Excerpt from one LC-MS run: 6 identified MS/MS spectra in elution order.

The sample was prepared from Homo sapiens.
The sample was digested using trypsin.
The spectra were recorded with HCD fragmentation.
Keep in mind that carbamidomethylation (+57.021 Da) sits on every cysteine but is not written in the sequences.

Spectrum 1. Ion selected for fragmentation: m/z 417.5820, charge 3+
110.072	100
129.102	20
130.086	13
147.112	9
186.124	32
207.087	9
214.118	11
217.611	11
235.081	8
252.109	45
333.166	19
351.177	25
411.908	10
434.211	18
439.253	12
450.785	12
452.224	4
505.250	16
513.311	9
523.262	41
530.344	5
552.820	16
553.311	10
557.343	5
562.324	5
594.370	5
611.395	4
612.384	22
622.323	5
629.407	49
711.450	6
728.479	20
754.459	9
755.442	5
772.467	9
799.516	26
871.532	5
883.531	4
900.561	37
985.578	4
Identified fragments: [(147.112, "y(1) +K"), (530.344, "y(4) +RLN"), (629.407, "y(5) +V"), (728.479, "y(6) +V"), (799.516, "y(7) +A"), (900.561, "y(8) +T"), (450.785, "y(8)++"), (557.343, "y(10)++ +NV"), (252.109, "b(2) +HN"), (351.177, "b(3) +V"), (452.224, "b(4) +T"), (523.262, "b(5) +A"), (622.323, "b(6) +V"), (439.253, "b(8)++ +VR"), (552.820, "b(10)++ +LN"), (129.102, "y(1)-H2O"), (130.086, "y(1)-NH3"), (513.311, "y(4)-NH3"), (612.384, "y(5)-NH3"), (711.450, "y(6)-NH3"), (883.531, "y(8)-NH3"), (235.081, "b(2)-NH3"), (333.166, "b(3)-H2O"), (434.211, "b(4)-H2O"), (217.611, "b(4)-H2O++"), (505.250, "b(5)-H2O"), (411.908, "precursor-NH3+++"), (186.124, "int(NV-CO)"), (214.118, "int(NV)"), (110.072, "Imm-H")]
Likeliest peptide: HNVTAVVRLNK
Assignment confidence: 99%
Lower-ranked matches: none
Precursor mass error: -1.1 ppm
Bond coverage: 9 of 10
Source protein: Dual specificity protein phosphatase CDC14A (CDC14A, Q9UNH5)
Location: 219-229
Taxon: Homo sapiens
Precursor neutral mass: 1249.724 Da

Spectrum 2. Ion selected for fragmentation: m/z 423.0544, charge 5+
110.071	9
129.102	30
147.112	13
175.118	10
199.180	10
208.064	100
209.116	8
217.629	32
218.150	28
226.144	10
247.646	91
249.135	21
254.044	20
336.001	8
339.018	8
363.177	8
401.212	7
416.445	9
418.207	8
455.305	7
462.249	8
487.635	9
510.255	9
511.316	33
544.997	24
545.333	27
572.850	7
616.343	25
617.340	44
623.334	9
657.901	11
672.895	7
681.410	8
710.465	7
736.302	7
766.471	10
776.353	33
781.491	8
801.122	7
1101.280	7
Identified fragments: [(147.112, "y(1) +K"), (218.150, "y(2) +A"), (510.255, "y(4) +YE"), (623.334, "y(5) +I"), (681.410, "y(11)++"), (487.635, "y(12)+++ +V"), (766.471, "y(13)++ +A"), (511.316, "y(13)+++"), (544.997, "y(14)+++ +T"), (129.102, "y(1)-H2O"), (672.895, "y(11)-NH3++"), (249.135, "b(2)-NH3"), (363.177, "b(3)-NH3"), (462.249, "b(4)-NH3"), (110.071, "Imm-H"), (545.333, "y(14)+++ iso1")]
Likeliest peptide: KHNVTAVVRLNKKIYEAK
Assignment confidence: 90%
Lower-ranked matches: none
Precursor mass error: -0.9 ppm
Bond coverage: 8 of 17
Source protein: Dual specificity protein phosphatase CDC14A (CDC14A, Q9UNH5)
Location: 218-235
Taxon: Homo sapiens
Precursor neutral mass: 2110.236 Da

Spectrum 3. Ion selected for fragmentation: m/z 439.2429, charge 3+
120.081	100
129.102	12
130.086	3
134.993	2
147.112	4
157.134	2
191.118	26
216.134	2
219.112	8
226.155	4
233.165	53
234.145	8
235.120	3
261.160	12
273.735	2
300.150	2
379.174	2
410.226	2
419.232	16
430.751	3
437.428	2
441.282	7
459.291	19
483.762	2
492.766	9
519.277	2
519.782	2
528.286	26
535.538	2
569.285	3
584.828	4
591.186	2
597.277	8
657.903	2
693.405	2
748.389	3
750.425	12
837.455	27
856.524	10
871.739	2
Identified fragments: [(147.112, "y(1) +K"), (234.145, "y(2) +S"), (459.291, "y(4) +PK"), (693.405, "y(6) +PH"), (750.425, "y(7) +G"), (837.455, "y(8) +S"), (419.232, "y(8)++"), (492.766, "y(9)++ +F"), (528.286, "y(10)++ +A"), (584.828, "y(11)++ +L"), (261.160, "b(2) +FL"), (129.102, "y(1)-H2O"), (130.086, "y(1)-NH3"), (216.134, "y(2)-H2O"), (441.282, "y(4)-H2O"), (410.226, "y(8)-H2O++"), (483.762, "y(9)-H2O++"), (519.277, "y(10)-H2O++"), (233.165, "a(2)"), (191.118, "int(AF-CO)"), (219.112, "int(AF)"), (226.155, "int(PK)"), (235.120, "int(PH)"), (379.174, "int(SGPH)"), (120.081, "Imm-F"), (519.782, "y(10)-H2O++ iso1")]
Likeliest peptide: FLAFSGPHPKSK
Assignment confidence: 99%
Lower-ranked matches: none
Precursor mass error: -1.2 ppm
Bond coverage: 9 of 11
Source protein: Dual specificity protein phosphatase CDC14A (CDC14A, Q9UNH5)
Location: 188-199
Taxon: Homo sapiens
Precursor neutral mass: 1314.707 Da

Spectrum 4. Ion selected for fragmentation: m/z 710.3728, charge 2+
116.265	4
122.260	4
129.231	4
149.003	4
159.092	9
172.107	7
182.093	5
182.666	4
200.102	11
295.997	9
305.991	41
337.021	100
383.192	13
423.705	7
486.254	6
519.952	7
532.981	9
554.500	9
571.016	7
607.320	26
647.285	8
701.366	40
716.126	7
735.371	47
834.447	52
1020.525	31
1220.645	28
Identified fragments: [(607.320, "y(5)"), (735.371, "y(6) +Q"), (834.447, "y(7) +V"), (1020.525, "y(8) +W"), (1220.645, "y(10) +SL"), (200.102, "b(2) +QA"), (182.093, "b(2)-H2O"), (383.192, "b(4)-NH3"), (172.107, "a(2)"), (701.366, "precursor-H2O++"), (159.092, "Imm-W")]
Likeliest peptide: QASLWVQGDIFR
Assignment confidence: 90%
Lower-ranked matches: none
Precursor mass error: +0.3 ppm
Bond coverage: 5 of 11
Source protein: Dual specificity protein phosphatase CDC14A (CDC14A, Q9UNH5)
Location: 328-339
Taxon: Homo sapiens
Precursor neutral mass: 1418.731 Da

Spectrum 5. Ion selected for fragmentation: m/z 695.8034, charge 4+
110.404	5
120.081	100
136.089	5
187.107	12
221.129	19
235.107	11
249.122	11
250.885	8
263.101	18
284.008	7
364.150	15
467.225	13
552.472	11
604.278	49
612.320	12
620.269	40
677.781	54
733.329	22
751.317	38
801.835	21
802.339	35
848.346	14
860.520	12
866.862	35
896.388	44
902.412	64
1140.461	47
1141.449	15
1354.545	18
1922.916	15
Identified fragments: [(467.225, "y(3) +YER"), (604.278, "y(4) +H"), (733.329, "y(5) +E"), (896.388, "y(6) +Y"), (1140.461, "y(8) +DE"), (620.269, "y(9)++ +V"), (1354.545, "y(10) +D"), (677.781, "y(10)++"), (751.317, "y(11)++ +F"), (801.835, "y(12)++ +T"), (902.412, "b(8)"), (221.129, "int(TF-CO)"), (235.107, "int(FD-CO)"), (249.122, "int(TF)"), (263.101, "int(FD)"), (364.150, "int(TFD)"), (120.081, "Imm-F"), (802.339, "y(12)++ iso1")]
Likeliest peptide: GLQHGFFDFETFDVDEYEHYER
Assignment confidence: 90%
Lower-ranked matches: none
Precursor mass error: +0.7 ppm
Bond coverage: 10 of 21
Source protein: Dual specificity protein phosphatase CDC14A (CDC14A, Q9UNH5)
Location: 153-174
Taxon: Homo sapiens
Precursor neutral mass: 2779.184 Da

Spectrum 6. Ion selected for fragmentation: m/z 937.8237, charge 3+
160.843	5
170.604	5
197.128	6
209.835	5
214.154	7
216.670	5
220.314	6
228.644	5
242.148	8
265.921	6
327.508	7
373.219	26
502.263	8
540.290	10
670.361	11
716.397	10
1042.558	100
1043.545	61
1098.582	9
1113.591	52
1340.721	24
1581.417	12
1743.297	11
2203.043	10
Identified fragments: [(373.219, "y(3) +PTR"), (502.263, "y(4) +E"), (716.397, "y(6) +TL"), (1042.558, "y(9) +PTQ"), (1113.591, "y(10) +A"), (1340.721, "y(13) +GGL"), (242.148, "b(2) +QI"), (214.154, "a(2)")]
Likeliest peptide: QISPASIELSALEMGGLAPTQTLEPTR via the M+1 peak
Assignment confidence: 90%
Lower-ranked matches: none
Bond coverage: 7 of 26
Source protein: Glutamate receptor ionotropic, delta-1 (GRID1, Q9ULK0)
Location: 892-918
Taxon: Homo sapiens
Precursor neutral mass: 2810.449 Da (M+1 peak)